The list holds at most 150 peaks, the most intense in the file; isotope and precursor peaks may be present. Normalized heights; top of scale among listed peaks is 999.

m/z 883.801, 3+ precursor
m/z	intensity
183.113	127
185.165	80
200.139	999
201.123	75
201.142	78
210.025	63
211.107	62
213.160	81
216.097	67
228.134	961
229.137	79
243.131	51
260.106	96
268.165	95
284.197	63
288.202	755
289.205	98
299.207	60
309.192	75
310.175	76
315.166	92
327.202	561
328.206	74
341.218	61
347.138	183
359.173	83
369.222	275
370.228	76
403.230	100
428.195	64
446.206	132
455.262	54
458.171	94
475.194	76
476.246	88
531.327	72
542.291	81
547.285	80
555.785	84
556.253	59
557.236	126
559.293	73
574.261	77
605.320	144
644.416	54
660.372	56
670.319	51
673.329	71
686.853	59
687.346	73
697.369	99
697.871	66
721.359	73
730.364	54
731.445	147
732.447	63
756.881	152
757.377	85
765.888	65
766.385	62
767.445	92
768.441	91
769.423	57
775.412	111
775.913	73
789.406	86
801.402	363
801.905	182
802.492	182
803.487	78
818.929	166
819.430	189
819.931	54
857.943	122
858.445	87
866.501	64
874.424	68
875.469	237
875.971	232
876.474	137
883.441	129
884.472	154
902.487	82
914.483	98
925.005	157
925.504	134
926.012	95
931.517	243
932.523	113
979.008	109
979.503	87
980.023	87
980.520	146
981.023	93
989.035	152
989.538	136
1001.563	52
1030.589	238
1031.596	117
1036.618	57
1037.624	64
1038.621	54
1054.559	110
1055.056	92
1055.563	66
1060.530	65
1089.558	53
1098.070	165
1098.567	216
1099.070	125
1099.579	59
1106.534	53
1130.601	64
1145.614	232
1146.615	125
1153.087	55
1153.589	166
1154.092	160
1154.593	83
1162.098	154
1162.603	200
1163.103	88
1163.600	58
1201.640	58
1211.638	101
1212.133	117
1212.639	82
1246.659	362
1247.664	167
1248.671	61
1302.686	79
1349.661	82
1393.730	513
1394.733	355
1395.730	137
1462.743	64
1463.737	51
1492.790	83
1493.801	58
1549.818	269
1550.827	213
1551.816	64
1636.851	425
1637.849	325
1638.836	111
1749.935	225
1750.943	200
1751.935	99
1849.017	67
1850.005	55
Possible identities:
1. NLVQSMQVLSGVFTDVEASLKDIR, probability 0.99
Modified residues: none
Molecular formula: C115H193N31O38S
Bonds covered: 20 of 23
Protein match: Tyrosine-protein phosphatase non-receptor type 23 (PTPN23, Q9H3S7)
Residues: 437-460
Order not shown by the fragments: N1-L2, E17-A18, I23-R24
Peak annotations:
internal LS-H2O	183.113
internal LV-CO	185.165
a2	200.139
internal LS	201.123
a2 isotope	201.142
b2-NH3	211.107
internal LV	213.160
internal QS	216.097
b2	228.134
b2 isotope	229.137
internal MQ	260.106
y2	288.202
y2 isotope	289.205
a3	299.207
b3-H2O	309.192
b3-NH3	310.175
internal VQS	315.166
b3	327.202
b3 isotope	328.206
internal LVQ	341.218
internal QSM	347.138
internal MQV	359.173
y3	403.230
internal VQSM	446.206
b4	455.262
internal QSMQ	475.194
y4	531.327
b5	542.291
y5	644.416
b6	673.329
y12²⁺	697.369
y12²⁺ isotope	697.871
y6	731.445
y6 isotope	732.447
y14²⁺	775.412
y14²⁺ isotope	775.913
y15²⁺	818.929
y15²⁺ isotope	819.430
y15²⁺ 2nd isotope	819.931
y16²⁺	875.469
y16²⁺ isotope	875.971
y16²⁺ 2nd isotope	876.474
y8-NH3	914.483
y17²⁺	925.005
y17²⁺ isotope	925.504
y17²⁺ 2nd isotope	926.012
y8	931.517
y8 isotope	932.523
y18-NH3²⁺	980.520
y18-NH3²⁺ isotope	981.023
y18²⁺	989.035
y18²⁺ isotope	989.538
y9	1030.589
y9 isotope	1031.596
y19²⁺	1054.559
y19²⁺ isotope	1055.056
y19²⁺ 2nd isotope	1055.563
y20-NH3²⁺	1089.558
y20²⁺	1098.070
y20²⁺ isotope	1098.567
y20²⁺ 2nd isotope	1099.070
y20²⁺ 3rd isotope	1099.579
y10	1145.614
y10 isotope	1146.615
y21-H2O²⁺	1153.087
y21-NH3²⁺	1153.589
y21-NH3²⁺ isotope	1154.092
y21-NH3²⁺ 2nd isotope	1154.593
y21²⁺	1162.098
y21²⁺ isotope	1162.603
y21²⁺ 2nd isotope	1163.103
y21²⁺ 3rd isotope	1163.600
y22²⁺	1211.638
y22²⁺ isotope	1212.133
y22²⁺ 2nd isotope	1212.639
y11	1246.659
y11 isotope	1247.664
y11 2nd isotope	1248.671
y12	1393.730
y12 isotope	1394.733
y12 2nd isotope	1395.730
y13	1492.790
y13 isotope	1493.801
y14	1549.818
y14 isotope	1550.827
y15	1636.851
y15 isotope	1637.849
y16	1749.935
y16 isotope	1750.943
y16 2nd isotope	1751.935
y17	1849.017
y17 isotope	1850.005

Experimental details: Source organism: Homo sapiens. The sample: material: lung tissue; clinical group: lung adenocarcinoma tumor; method: nanoLC-MS/MS, Q Exactive Plus, data-dependent, label-free. Enzyme: trypsin. The spectra were recorded with HCD fragmentation.